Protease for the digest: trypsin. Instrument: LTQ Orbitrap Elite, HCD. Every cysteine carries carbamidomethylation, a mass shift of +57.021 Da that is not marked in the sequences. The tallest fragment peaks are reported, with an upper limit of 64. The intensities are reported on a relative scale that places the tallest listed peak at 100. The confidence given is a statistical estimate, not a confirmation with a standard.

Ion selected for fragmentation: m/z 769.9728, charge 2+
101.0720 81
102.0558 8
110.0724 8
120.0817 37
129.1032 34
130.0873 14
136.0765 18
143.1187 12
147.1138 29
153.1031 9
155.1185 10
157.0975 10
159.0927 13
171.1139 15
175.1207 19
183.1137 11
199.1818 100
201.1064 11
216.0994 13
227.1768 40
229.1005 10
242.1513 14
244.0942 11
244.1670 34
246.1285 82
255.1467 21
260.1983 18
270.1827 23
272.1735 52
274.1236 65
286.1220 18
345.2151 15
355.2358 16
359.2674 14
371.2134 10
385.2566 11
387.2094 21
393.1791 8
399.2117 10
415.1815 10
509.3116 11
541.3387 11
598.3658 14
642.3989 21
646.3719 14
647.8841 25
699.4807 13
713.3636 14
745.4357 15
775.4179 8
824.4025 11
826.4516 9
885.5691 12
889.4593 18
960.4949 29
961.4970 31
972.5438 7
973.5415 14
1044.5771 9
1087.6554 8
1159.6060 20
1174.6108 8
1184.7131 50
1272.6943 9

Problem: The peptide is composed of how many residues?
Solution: 13 residues long.

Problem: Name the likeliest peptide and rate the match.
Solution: LIQPTTWNLIVLK (near certain)

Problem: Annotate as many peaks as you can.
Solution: 147.1138 y1, 260.1983 y2, 359.2674 y3, 699.4807 y6, 885.5691 y7, 1087.6554 y9, 1184.7131 y10, 227.1768 b2, 355.2358 b3, 129.1032 y1-H2O, 130.0873 y1-NH3, 647.8841 y11-H2O++, 199.1818 a2, 713.3636 int(PTTWNL), 101.0720 immonium Q, 159.0927 immonium W

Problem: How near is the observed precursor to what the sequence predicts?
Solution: The deviation from the calculated m/z of 769.9689 is +5.1 ppm.

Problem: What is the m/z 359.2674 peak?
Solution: m/z 359.2674 is labelled y3, which refers to the last 3 residues (VLK), charge 1+.

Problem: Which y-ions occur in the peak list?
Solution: y1, y2, y3, y6, y7, y9 and y10.